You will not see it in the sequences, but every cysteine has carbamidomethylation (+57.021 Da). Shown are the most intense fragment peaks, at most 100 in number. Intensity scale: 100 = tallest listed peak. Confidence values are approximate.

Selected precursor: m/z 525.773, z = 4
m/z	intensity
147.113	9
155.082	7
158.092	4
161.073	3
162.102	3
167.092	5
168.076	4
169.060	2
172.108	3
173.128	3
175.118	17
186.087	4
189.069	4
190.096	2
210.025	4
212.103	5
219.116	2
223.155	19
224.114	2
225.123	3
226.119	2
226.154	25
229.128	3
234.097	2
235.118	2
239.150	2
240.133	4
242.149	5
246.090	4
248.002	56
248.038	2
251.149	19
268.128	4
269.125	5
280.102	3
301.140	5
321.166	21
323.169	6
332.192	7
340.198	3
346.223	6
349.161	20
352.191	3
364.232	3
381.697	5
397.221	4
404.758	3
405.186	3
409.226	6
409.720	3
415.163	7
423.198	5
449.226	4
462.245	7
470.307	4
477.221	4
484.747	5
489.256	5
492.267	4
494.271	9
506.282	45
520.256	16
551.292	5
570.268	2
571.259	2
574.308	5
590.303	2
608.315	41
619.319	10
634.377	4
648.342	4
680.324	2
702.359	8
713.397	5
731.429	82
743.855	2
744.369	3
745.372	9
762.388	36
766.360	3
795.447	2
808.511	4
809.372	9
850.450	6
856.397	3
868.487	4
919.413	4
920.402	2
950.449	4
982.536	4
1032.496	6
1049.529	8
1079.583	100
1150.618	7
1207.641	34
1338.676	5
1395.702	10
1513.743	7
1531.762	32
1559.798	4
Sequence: GGPKPGGGPGMGAPGGHPKPPHR
P(correct): 0.99
Formula: C91H142N32O24S
Calculated mass: 2099.0595 Da
Explained intensity: 56%
Bond coverage: 17 of 22
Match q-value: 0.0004
Measured neutral mass: 2099.063 Da
Order not shown by the fragments: G1-P3, P5-G6, P21-H22
Interpreted peaks: y1 at 175.118; y3 at 409.226; y4 at 506.282; y5 at 634.377; y6 at 731.429; y7 at 868.487; y9 at 982.536; y10 at 1079.583; y11 at 1150.618; y12 at 1207.641; y13 at 1338.676; y14 at 1395.702; b3 at 212.103; b4 at 340.198; b6 at 494.271; b7 at 551.292; b8 at 608.315; b10 at 762.388; b10++ at 381.697; b12 at 950.449; y1-NH3 at 158.092; y4-NH3 at 489.256; b4-NH3 at 323.169; b8-H2O at 590.303; internal GP at 155.082; internal GM-CO at 161.073; internal GM at 189.069; internal GAP at 226.119; internal PK at 226.154; internal HP at 235.118; internal GMG at 246.090; internal PGGG at 269.125; internal PGGH at 349.161; internal PGGGPG at 423.198; internal PGGHPK at 574.308

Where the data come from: The sample under study is from Rattus norvegicus. The sample: material: bone marrow mesenchymal stem cells (lysate); pull-down: anti-IPO7 antibody; extract: immunoprecipitate. The digestion used trypsin. The mass spectrometer was Q Exactive. Peaks come from MaxQuant's processed lists, in which most multiply charged fragments are given as 1+.